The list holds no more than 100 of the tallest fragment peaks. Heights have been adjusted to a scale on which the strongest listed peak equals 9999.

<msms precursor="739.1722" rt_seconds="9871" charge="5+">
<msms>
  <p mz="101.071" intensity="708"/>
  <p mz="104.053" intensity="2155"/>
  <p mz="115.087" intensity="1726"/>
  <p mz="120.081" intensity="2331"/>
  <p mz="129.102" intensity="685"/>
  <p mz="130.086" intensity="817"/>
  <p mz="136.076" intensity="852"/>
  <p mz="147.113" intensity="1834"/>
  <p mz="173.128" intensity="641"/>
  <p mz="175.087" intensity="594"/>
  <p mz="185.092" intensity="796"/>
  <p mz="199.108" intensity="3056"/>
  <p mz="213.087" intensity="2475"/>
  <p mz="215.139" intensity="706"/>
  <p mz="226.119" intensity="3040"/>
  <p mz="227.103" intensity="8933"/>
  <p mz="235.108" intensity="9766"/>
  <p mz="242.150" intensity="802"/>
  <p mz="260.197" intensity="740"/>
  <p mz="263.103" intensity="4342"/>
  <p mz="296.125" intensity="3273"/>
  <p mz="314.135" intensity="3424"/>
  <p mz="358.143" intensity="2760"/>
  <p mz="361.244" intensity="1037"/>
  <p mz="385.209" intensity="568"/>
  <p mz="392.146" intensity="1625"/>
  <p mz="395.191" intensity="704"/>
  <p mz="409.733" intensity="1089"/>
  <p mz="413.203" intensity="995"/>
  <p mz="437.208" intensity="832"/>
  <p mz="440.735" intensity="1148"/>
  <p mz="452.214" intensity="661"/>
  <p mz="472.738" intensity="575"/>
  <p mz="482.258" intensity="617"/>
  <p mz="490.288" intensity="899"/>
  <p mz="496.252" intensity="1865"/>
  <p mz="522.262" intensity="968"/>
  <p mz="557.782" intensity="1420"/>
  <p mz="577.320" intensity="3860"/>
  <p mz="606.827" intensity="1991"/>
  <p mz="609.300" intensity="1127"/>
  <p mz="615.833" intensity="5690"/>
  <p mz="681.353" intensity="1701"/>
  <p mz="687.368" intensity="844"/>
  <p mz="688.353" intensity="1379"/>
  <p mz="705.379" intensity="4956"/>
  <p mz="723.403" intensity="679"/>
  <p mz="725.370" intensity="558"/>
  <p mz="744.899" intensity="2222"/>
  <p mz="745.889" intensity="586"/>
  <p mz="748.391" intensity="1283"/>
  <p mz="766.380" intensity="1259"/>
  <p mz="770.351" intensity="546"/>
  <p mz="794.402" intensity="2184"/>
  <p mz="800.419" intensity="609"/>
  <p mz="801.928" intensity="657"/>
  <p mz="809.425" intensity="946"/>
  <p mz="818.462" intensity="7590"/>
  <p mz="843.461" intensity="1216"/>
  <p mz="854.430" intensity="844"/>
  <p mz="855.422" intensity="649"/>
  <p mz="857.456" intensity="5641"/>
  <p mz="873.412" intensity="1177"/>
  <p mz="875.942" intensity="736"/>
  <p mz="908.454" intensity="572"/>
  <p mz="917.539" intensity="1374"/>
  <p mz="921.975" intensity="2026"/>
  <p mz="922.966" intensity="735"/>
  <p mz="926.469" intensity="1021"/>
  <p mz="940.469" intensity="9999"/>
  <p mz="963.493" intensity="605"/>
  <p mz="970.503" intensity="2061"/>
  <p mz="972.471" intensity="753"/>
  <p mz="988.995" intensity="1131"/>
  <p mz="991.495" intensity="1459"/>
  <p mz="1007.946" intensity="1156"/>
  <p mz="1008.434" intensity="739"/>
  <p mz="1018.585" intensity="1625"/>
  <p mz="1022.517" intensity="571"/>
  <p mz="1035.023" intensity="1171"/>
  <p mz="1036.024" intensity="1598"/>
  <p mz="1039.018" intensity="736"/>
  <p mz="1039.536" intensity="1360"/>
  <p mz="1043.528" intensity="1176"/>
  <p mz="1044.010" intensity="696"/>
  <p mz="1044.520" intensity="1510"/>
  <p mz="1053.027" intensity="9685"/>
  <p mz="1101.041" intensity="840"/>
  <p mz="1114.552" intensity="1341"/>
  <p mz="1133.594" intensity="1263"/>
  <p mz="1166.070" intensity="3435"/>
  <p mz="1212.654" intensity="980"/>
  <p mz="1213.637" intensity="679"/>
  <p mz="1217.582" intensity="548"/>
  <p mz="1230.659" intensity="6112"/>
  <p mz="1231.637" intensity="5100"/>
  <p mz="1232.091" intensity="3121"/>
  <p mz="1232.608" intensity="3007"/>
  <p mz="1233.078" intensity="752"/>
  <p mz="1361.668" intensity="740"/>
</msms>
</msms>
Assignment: DFEPERVVAAPQRPGTEPQPEMPDTVLQSETLK - high
Modifications: none
Formula: C160H255N43O55S
Monoisotopic mass: 3690.8199 Da
Precursor mass error: +1.3 ppm
Bond coverage: 23 of 32
Source protein: Mitochondrial proton/calcium exchanger protein (LETM1, O95202)
Taxon: Homo sapiens
Peak annotations:
mz,ion
147.113,y1
260.197,y2
361.244,y3
490.288,y4
577.320,y5
705.379,y6
818.462,y7
409.733,y7²⁺
917.539,y8
1018.585,y9
1133.594,y10
1230.659,y11
615.833,y11²⁺
681.353,y12²⁺
794.402,y14²⁺
263.103,b2
392.146,b3
873.412,b7
437.208,b7²⁺
972.471,b8
522.262,b9²⁺
1114.552,b10
557.782,b10²⁺
748.391,b13²⁺
875.942,b16²⁺
940.469,b17²⁺
988.995,b18²⁺
1053.027,b19²⁺
1166.070,b21²⁺
129.102,y1-H2O
130.086,y1-NH3
687.368,y6-H2O
688.353,y6-NH3
1212.654,y11-H2O
1213.637,y11-NH3
606.827,y11-H2O²⁺
1232.608,y22-NH3²⁺
1044.010,b19-H2O²⁺
1044.520,b19-NH3²⁺
235.108,a2
185.092,int. PD-CO
199.108,int. EP-CO
213.087,int. PD
215.139,int. TL
226.119,int. PQ
227.103,int. EP
242.150,int. LQ
296.125,int. PDT-H2O
314.135,int. PDT
358.143,int. PEM
413.203,int. PDTV
452.214,int. EPQP
101.071,Q immonium
104.053,M immonium
120.081,F immonium

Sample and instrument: Organism(s): Homo sapiens. Conditions of this sample: material: colorectal tissue, microdissected cells (FFPE); clinical group: cancer. Peptides were produced with trypsin as the protease. Spectra were acquired by HCD fragmentation.